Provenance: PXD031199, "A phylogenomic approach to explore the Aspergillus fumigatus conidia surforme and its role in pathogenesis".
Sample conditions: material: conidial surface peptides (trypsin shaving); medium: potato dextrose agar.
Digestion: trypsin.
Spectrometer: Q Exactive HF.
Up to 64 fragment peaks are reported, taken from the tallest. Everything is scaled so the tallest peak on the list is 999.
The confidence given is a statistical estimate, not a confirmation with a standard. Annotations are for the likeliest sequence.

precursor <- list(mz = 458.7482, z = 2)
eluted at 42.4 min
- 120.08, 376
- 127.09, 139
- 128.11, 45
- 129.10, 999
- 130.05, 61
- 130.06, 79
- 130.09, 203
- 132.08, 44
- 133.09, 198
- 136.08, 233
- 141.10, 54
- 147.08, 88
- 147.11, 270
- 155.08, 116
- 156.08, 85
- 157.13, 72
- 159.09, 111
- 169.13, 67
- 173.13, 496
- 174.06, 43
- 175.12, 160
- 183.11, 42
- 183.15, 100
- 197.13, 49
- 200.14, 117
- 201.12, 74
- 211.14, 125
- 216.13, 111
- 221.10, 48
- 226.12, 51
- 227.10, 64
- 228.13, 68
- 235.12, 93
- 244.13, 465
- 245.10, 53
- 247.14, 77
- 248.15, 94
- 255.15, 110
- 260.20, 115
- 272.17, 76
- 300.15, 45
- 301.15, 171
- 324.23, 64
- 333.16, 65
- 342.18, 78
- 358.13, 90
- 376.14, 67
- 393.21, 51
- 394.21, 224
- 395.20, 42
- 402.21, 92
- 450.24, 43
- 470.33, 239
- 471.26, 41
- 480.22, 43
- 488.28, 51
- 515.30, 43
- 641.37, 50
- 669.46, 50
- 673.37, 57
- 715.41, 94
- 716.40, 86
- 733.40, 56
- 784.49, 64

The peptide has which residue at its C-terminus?
Glutamine, i.e. Q.

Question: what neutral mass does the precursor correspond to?
Neutral mass: 915.482 Da; formula: (m/z − 1.00728) × 2.

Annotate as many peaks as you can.
130.05 [y1-NH3], 147.08 [y1], 159.09 [imm W], 216.13 [b2], 226.12 [y2-H2O], 227.10 [y2-NH3], 244.13 [y2], 301.15 [y3], 450.24 [prec-NH3^2], 515.30 [b4], 673.37 [b6]

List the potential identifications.
SKWLTGPQ (confidence 98%)

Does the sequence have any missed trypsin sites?
The enzyme failed to cut after K2, giving a count of 1.

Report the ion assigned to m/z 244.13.
m/z 244.13 is labelled y2, which refers to the last 2 residues (PQ), charge 1+.